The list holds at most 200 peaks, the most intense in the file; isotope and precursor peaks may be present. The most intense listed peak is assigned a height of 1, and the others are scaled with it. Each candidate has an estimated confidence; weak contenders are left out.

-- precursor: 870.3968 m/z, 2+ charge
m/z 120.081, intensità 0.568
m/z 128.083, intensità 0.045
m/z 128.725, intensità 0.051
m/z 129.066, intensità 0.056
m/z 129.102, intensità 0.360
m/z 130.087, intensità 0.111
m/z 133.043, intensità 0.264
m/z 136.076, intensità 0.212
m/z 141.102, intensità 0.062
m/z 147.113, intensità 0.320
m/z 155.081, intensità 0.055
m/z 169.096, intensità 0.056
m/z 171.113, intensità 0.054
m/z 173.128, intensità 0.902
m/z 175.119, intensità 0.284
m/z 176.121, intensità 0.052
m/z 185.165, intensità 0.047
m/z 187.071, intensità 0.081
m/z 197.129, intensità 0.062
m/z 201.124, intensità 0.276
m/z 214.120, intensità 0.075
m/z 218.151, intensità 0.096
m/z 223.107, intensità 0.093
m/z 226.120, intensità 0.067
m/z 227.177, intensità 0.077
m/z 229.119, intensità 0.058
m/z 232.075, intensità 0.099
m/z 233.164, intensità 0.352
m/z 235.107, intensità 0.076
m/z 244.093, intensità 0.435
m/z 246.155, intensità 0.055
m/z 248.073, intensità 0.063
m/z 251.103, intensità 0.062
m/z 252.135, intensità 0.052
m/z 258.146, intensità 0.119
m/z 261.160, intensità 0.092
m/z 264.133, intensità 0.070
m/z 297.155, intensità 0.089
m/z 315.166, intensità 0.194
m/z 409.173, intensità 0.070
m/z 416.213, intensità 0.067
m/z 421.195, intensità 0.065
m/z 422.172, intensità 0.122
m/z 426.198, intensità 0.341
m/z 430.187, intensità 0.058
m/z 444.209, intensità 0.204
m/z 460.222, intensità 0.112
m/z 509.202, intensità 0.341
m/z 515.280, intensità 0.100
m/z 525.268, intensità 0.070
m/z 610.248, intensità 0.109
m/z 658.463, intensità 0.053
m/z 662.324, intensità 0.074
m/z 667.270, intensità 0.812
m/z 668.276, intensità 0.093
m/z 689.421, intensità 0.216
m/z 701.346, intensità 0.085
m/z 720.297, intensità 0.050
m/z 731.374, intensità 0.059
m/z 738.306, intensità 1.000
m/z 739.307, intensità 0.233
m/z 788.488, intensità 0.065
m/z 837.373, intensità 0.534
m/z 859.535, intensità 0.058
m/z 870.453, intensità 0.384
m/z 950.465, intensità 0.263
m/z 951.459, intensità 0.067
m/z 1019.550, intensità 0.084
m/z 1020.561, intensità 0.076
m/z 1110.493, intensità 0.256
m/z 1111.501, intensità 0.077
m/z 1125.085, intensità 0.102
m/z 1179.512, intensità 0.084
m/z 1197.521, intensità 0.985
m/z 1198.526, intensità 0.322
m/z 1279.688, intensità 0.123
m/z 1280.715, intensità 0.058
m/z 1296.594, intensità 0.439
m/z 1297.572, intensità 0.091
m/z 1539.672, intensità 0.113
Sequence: SLGGEVSC[Carbamidomethyl]LVAGTSC[Carbamidomethyl]DK
Conf.: 99%
Modified residues: carbamidomethylation on C8 and carbamidomethylation on C15
Monoisotopic mass: 1738.7866 Da
Error: -4.3 ppm
Intensity explained: 68%
Bonds covered: 14 of 16
From protein: Electron transfer flavoprotein subunit alpha (ETFA, A0A674GBK3)
Position in protein: 45-61
Observed mass: 1738.779 Da
Peaks accounted for:
129.066 int. AG
129.102 y1-H2O
130.087 y1-NH3
133.043 imm. C(cam)
147.113 y1
171.113 int. LG
173.128 a2
187.071 int. GE
201.124 b2
229.119 int. EV
244.093 int. GGE
258.146 b3
297.155 b4-H2O
315.166 b4
416.213 a5
422.172 y3
426.198 b5-H2O
444.209 b5
460.222 int. VSC[Carbamidomethyl]L
509.202 y4
525.268 b6-H2O
610.248 y5
667.270 y6
668.276 y6 13C
720.297 y7-H2O
738.306 y7
739.307 y7 13C
837.373 y8
950.465 y9
1110.493 y10
1111.501 y10 13C
1179.512 y11-H2O
1197.521 y11
1198.526 y11 13C
1296.594 y12
1539.672 y15

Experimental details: The sample under study is from Taeniopygia guttata. The digest was prepared with trypsin. Instrument = Q Exactive; fragmentation = HCD.